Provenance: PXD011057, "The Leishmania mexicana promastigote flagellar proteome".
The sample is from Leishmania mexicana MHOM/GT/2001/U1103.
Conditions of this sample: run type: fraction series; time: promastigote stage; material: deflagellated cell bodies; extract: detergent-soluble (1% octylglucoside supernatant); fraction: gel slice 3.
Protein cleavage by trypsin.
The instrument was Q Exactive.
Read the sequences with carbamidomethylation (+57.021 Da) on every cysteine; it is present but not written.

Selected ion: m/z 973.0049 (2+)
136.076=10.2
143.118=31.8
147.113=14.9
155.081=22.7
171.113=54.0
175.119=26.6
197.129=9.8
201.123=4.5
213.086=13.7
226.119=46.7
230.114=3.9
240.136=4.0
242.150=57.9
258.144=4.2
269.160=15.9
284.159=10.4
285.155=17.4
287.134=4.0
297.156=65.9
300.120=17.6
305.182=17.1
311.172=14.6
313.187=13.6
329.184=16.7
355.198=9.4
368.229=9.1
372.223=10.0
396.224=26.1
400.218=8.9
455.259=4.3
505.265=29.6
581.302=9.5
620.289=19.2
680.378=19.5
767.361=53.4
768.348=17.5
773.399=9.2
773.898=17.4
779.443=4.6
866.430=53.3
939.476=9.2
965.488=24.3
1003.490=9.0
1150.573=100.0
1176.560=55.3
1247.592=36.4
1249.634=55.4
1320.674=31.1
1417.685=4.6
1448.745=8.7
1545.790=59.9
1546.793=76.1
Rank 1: GLAASPGAAVGQVVFDAESAK
Confidence in the match: very high, 99%
PTMs: none
Precursor error: -0.0 ppm
Explained intensity: 72%
Bond coverage: 15 of 20
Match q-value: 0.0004
Protein match: Pyruvate, phosphate dikinase (LMXM_11_1000, E9ANP4)
Protein positions: 423-443
Organism: Leishmania mexicana
Observed mass: 1943.995 Da
Order taken from the database: G1-L2, G7-A8, G11-Q12, A17-E18, S19-A20
Fragment annotation:
1150.573 → y11
1546.793 → y16+i
297.156 → int PGAA
1545.790 → y16
242.150 → b3
1249.634 → y12
171.113 → b2
767.361 → y7
866.430 → y8
226.119 → int PGA
143.118 → a2
1320.674 → y13
505.265 → y5
396.224 → int PGAAV
965.488 → y9
155.081 → int PG
620.289 → y6
285.155 → int VGQ
305.182 → y3
147.113 → y1
313.187 → b4
372.223 → a5
773.399 → y16^2
400.218 → b5
1448.745 → y15
201.123 → y2-17
230.114 → int AAS